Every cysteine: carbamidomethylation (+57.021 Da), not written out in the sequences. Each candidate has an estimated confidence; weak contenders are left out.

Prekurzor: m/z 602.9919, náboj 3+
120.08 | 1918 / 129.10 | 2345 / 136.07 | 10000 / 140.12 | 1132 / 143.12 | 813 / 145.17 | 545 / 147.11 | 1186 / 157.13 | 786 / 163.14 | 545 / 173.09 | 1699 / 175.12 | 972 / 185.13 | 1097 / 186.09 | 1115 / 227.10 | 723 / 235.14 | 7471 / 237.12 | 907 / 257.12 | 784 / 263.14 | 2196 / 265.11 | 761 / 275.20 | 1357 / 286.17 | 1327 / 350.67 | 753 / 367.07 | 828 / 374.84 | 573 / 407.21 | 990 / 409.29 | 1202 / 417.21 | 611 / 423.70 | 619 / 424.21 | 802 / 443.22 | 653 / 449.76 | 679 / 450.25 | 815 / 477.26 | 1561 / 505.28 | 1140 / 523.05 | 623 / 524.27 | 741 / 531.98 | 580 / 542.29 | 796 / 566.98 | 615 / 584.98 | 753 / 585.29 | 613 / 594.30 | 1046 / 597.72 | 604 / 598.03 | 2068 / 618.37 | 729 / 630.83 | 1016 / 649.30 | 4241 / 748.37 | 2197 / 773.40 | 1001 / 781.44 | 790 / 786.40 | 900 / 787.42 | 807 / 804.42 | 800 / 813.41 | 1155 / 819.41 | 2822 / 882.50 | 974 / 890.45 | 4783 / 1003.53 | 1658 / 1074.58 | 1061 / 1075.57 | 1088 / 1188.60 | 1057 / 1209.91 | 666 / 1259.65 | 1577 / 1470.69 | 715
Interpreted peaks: 129.10 is y1-H2O; 136.07 is imm. Y; 147.11 is y1; 157.13 is internal AI-CO; 173.09 is internal TA; 185.13 is internal AI; 186.09 is internal AN; 235.14 is a2; 237.12 is internal YT-CO; 257.12 is internal ANA; 263.14 is b2; 265.11 is internal YT; 275.20 is y2; 286.17 is internal TAI; 417.21 is b4-H2O; 477.26 is y4; 649.30 is y6; 748.37 is y7; 786.40 is b8-H2O; 804.42 is b8; 819.41 is y8; 890.45 is y9; 1003.53 is y10; 1074.58 is y11; 1188.60 is y12; 1259.65 is y13
Candidates, best first:
* VYTAIANALAAVGDSDKK (99%)
PTMs: none
Formula: C79H131N21O27
Mass error: +0.9 ppm
Observed mass: 1805.954 Da

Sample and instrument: Conditions of this sample: organism: Nicotiana benthamiana. The protease used was trypsin. Which instrument and fragmentation? Orbitrap Exploris 480 and HCD.